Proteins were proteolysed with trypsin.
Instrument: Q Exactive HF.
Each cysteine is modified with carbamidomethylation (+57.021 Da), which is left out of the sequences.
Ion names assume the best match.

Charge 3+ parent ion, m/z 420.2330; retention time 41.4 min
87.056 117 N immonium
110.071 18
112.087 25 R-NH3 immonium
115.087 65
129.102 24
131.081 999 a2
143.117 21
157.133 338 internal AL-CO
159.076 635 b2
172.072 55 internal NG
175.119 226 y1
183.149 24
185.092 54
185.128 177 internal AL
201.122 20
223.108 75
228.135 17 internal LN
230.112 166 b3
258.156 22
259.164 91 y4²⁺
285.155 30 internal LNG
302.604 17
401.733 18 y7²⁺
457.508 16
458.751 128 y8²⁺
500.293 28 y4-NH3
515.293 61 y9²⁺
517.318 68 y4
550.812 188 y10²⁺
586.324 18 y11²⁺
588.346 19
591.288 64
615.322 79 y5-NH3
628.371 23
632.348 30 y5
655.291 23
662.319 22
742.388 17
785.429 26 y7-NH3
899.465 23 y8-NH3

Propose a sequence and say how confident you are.
SAALNGIDSVRR (prob. 0.99)